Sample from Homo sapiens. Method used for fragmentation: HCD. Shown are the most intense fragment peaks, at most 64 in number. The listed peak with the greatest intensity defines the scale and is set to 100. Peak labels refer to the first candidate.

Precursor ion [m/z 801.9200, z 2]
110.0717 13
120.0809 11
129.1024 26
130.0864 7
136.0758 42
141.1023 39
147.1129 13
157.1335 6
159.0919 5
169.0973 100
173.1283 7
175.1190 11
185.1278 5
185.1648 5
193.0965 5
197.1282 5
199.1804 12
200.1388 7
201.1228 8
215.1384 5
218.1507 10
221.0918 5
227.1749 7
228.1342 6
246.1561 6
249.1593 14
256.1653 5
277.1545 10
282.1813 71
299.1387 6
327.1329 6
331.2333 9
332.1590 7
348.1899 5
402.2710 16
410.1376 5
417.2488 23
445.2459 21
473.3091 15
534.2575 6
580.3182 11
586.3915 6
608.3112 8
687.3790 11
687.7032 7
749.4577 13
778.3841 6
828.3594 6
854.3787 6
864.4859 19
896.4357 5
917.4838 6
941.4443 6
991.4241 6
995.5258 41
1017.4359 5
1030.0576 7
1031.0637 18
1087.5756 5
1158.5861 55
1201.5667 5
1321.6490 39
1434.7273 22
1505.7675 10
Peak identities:
147.1129 → y1 +K
218.1507 → y2 +A
331.2333 → y3 +L
402.2710 → y4 +A
473.3091 → y5 +A
586.3915 → y6 +L
749.4577 → y7 +Y
864.4859 → y8 +D
995.5258 → y9 +M
1158.5861 → y10 +Y
1321.6490 → y11 +Y
1434.7273 → y12 +L
1505.7675 → y13 +A
169.0973 → b2 +PA
282.1813 → b3 +L
445.2459 → b4 +Y
608.3112 → b5 +Y
854.3787 → b7 +MD
1017.4359 → b8 +Y
1201.5667 → b10 +LA
129.1024 → y1-H2O
130.0864 → y1-NH3
200.1388 → y2-H2O
201.1228 → y2-NH3
141.1023 → a2
417.2488 → a4
157.1335 → internal-AL-CO
185.1278 → internal-AL
249.1593 → internal-LY-CO
256.1653 → internal-LAA
277.1545 → internal-LY
299.1387 → internal-YY-CO
327.1329 → internal-YY
348.1899 → internal-ALY
410.1376 → internal-YMD
136.0758 → Imm-Y
Possible peptides:
1. PALYYMDYLAALAK, probability 99%
Mods: none; Elemental formula: C77H115N15O20S; Theoretical neutral mass: 1601.8164 Da; Precursor mass error: +5.7 ppm; Share of listed intensity explained: 77%; Cleavages seen: 13 of 13; From protein: Proteasome subunit beta type-2 (PSMB2, P49721); Organism: Homo sapiens; Residues the ladder does not order: none